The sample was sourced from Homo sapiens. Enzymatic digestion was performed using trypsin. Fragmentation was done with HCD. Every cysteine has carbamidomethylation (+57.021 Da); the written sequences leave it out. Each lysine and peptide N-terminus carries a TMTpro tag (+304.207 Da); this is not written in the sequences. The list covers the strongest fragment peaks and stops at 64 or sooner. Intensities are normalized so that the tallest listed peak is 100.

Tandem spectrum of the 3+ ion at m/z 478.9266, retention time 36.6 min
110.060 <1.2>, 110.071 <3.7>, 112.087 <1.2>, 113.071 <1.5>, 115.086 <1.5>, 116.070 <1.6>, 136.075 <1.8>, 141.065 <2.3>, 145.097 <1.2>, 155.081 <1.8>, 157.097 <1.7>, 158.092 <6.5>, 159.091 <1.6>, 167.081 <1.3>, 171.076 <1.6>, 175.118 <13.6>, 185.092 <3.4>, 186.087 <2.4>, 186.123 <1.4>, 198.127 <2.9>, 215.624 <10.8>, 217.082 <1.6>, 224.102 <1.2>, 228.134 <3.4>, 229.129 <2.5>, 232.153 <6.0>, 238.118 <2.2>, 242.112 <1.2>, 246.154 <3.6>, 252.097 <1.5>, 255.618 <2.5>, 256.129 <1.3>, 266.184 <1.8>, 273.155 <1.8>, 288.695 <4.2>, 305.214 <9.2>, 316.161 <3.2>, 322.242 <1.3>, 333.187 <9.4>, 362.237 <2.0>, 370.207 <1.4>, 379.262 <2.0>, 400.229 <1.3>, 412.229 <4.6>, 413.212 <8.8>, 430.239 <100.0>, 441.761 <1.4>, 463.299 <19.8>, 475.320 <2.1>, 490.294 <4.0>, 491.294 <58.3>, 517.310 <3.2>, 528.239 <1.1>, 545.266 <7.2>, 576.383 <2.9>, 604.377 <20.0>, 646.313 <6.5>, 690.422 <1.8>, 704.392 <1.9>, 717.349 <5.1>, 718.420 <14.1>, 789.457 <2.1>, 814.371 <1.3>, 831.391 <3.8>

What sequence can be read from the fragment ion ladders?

Converting the precursor at m/z 478.9266 (3+) to neutral mass gives 1433.758 Da.

y ladder, starting at 19.018 for water plus a proton, read from the C-terminus:
y1 175.118: +156.100 = R
y2 246.154: +71.036 = A
y3 333.187: +87.033 = S
y4 430.239: +97.052 = P
y5 545.266: +115.027 = D
y6 646.313: +101.047 = T
y7 717.349: +71.036 = A
y8 831.391: +114.042 = N
Difference between MH+ and the last y ion: 603.37 = a gap that may be L/I + W, after taking off the terminal +304.21 (this step gives no order)

Stepping through the b ions from the N-terminus, beginning from a proton (1.007):
b1 491.294: +490.287 = W with the terminal +304.21
b2 604.377: +113.083 = L/I
b3 718.420: +114.043 = N
b4 789.457: +71.037 = A

Peptide matched to the spectrum: WINATDPSAR, computed mass 1433.759 Da. The masses do not tell L from I, so that choice is not read from the ladders.

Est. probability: 0.99
Labelled peaks: 175.118 = y1 | 246.154 = y2 | 333.187 = y3 | 430.239 = y4 | 215.624 = y4^2 | 545.266 = y5 | 646.313 = y6 | 717.349 = y7 | 831.391 = y8 | 491.294 = b1 | 604.377 = b2 | 718.420 = b3 | 789.457 = b4 | 158.092 = y1-17 | 229.129 = y2-17 | 316.161 = y3-17 | 412.229 = y4-18 | 413.212 = y4-17 | 528.239 = y5-17 | 814.371 = y8-17 | 463.299 = a1 | 576.383 = a2 | 690.422 = a3 | 157.097 = int. PS-28 | 167.081 = int. PS-18 | 185.092 = int. PS | 186.087 = int. NA | 217.082 = int. TD | 228.134 = int. IN | 238.118 = int. PSA-18 | 256.129 = int. PSA | 112.087 = R-17 immonium | 159.091 = W immonium | 305.214 = whole tag